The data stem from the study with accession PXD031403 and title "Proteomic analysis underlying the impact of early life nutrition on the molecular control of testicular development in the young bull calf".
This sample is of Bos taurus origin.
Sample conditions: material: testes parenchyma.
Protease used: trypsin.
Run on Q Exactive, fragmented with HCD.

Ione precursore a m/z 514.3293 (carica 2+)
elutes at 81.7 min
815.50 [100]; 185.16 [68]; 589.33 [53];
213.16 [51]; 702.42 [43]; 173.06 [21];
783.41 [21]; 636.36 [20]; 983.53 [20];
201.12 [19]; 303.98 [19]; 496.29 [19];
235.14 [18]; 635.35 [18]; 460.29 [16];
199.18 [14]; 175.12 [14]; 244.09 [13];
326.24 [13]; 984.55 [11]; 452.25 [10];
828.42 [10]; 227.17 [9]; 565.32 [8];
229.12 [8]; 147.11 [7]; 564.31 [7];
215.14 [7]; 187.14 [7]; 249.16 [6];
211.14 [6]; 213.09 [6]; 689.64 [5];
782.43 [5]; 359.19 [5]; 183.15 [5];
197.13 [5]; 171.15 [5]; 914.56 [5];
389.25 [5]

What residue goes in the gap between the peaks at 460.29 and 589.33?
The separation is 129.04, consistent with glutamate (E) at residue mass 129.04.

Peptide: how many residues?
Number of residues: 9.

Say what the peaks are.
175.12 [y1 +R] | 389.25 [y3 +TI] | 460.29 [y4 +A] | 589.33 [y5 +E] | 702.42 [y6 +L] | 815.50 [y7 +L] | 914.56 [y8 +V] | 213.16 [b2 +LV] | 326.24 [b3 +L] | 185.16 [a2] | 187.14 [internal TI-CO] | 197.13 [internal TI-H2O] | 199.18 [internal LL-CO] | 215.14 [internal TI] | 227.17 [internal LL]

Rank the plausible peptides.
LVLLEATIR 99%

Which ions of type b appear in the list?
b2 and b3.

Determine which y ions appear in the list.
y1, y3, y4, y5, y6, y7 and y8.